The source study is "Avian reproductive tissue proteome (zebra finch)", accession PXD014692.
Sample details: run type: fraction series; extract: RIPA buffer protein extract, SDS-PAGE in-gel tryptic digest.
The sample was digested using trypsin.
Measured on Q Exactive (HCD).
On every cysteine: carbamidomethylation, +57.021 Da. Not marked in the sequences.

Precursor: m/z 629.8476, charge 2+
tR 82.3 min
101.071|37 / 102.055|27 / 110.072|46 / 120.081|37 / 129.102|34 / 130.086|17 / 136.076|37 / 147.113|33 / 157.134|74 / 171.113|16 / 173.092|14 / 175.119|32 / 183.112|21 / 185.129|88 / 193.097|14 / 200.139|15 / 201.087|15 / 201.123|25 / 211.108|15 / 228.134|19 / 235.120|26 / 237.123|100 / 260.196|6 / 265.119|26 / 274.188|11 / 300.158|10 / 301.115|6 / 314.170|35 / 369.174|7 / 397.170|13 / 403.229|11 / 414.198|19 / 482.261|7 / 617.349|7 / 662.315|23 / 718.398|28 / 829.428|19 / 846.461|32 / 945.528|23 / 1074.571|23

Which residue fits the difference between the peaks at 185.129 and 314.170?
Observed 129.041, residue mass 129.043, matched to glutamate (E).

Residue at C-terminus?
Lysine (K)

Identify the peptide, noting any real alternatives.
LAEVQTDELIK [99%]

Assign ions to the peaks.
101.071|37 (imm. Q) / 102.055|27 (imm. E) / 110.072|46 (?) / 120.081|37 (?) / 129.102|34 (y1-H2O) / 130.086|17 (y1-NH3) / 136.076|37 (?) / 147.113|33 (y1) / 157.134|74 (a2) / 171.113|16 (?) / 173.092|14 (?) / 175.119|32 (?) / 183.112|21 (?) / 185.129|88 (b2) / 193.097|14 (?) / 200.139|15 (?) / 201.087|15 (?) / 201.123|25 (?) / 211.108|15 (?) / 228.134|19 (?) / 235.120|26 (?) / 237.123|100 (?) / 260.196|6 (y2) / 265.119|26 (?) / 274.188|11 (?) / 300.158|10 (internal AEV) / 301.115|6 (?) / 314.170|35 (b3) / 369.174|7 (?) / 397.170|13 (?) / 403.229|11 (?) / 414.198|19 (?) / 482.261|7 (?) / 617.349|7 (y5) / 662.315|23 (?) / 718.398|28 (y6) / 829.428|19 (y7-NH3) / 846.461|32 (y7) / 945.528|23 (y8) / 1074.571|23 (y9)

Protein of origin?
Direct IAP-binding protein with low pI (DIABLO, H0Z705), residues 201 to 211 (shared; other genes: 1).